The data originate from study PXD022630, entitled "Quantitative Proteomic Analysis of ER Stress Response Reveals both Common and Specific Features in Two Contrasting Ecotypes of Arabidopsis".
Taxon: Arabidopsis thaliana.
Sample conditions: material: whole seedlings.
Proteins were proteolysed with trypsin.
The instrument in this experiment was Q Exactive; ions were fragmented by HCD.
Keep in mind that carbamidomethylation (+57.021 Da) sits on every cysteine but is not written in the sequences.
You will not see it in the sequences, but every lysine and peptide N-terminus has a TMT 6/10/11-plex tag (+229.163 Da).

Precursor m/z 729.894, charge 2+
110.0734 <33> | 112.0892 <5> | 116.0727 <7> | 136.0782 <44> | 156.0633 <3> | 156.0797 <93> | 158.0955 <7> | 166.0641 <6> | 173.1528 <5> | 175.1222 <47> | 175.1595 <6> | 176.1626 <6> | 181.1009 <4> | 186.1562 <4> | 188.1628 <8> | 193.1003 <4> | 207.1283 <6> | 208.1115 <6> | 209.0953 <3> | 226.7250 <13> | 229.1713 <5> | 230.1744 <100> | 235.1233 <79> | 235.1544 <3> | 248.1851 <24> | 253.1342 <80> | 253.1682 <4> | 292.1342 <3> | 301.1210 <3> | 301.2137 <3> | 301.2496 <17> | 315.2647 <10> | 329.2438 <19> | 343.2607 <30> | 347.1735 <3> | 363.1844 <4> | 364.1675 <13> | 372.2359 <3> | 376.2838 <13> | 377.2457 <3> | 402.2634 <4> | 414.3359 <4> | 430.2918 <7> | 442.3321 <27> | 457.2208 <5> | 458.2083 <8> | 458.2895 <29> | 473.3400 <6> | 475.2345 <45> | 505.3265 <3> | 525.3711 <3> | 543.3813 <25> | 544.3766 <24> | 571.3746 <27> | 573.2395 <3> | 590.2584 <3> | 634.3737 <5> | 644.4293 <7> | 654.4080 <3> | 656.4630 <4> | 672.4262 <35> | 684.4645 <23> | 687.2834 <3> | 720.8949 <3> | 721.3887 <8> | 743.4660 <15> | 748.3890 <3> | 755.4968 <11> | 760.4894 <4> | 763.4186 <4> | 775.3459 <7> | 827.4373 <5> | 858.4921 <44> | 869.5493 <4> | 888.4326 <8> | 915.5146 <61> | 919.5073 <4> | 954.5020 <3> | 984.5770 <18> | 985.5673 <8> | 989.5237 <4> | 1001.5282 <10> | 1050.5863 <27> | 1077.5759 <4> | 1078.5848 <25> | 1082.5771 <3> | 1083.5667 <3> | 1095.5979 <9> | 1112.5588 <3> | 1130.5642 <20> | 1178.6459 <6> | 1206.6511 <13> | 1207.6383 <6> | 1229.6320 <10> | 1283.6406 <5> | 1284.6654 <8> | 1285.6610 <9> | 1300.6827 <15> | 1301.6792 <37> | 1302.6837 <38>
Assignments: 110.0734 [imm. H] | 136.0782 [imm. Y] | 156.0797 [y1] | 230.1744 [cleaved tag] | 235.1233 [y2-H2O] | 253.1342 [y2] | 315.2647 [a1] | 343.2607 [b1] | 363.1844 [y3-H2O] | 364.1675 [y3-NH3] | 414.3359 [a2] | 442.3321 [b2] | 525.3711 [b3-H2O] | 543.3813 [b3] | 644.4293 [a4] | 654.4080 [b4-H2O] | 672.4262 [b4] | 743.4660 [b5] | 858.4921 [b6] | 915.5146 [b7] | 1050.5863 [a8] | 1078.5848 [b8] | 1178.6459 [a9] | 1206.6511 [b9] | 1207.6383 [b9+i]
Peptide: LVTEADGYQPH
Confidence: 0.90
Modifications: only the fixed ones; Elemental formula: C62[13C]4H100N15[15N]O21; Theoretical neutral mass: 1457.7353 Da; Matched intensity: 53%; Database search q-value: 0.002; Peptide ends: one end was not made by the enzyme; Residues the ladder does not order: none